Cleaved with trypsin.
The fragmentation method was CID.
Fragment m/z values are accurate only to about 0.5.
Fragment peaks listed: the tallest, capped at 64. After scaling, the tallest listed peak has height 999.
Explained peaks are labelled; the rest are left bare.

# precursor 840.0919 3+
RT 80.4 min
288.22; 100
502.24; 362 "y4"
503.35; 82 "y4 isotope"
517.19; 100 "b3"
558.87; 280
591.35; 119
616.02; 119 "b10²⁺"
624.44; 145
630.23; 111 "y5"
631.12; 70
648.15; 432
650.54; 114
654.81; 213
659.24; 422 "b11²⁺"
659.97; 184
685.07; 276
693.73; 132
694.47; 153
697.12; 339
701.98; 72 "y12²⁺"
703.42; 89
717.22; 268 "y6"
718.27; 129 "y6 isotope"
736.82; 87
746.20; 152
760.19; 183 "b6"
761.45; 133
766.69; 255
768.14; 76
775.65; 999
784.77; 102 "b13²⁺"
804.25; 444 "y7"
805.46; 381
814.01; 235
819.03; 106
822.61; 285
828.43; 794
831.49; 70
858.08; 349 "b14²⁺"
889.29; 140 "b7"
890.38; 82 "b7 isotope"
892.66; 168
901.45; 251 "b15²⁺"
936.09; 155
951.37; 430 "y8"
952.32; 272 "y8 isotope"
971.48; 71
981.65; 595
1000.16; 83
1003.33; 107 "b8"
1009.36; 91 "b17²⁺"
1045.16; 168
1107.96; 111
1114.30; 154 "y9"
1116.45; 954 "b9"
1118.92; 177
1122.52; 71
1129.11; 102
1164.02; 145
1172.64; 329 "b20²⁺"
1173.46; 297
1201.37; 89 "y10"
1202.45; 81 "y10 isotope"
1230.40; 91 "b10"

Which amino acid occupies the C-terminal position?
Arginine, R.

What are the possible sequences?
(+229.16)-SSLSGVENLNSSYFSSQDVLR 99%

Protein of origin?
Zinc finger and BTB domain-containing protein 18 (Zbtb18, Q9WUK6), residues 246 to 266.

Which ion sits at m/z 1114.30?
At m/z 1114.30: y9, corresponding to the last 9 residues (YFSSQDVLR), charge 1+.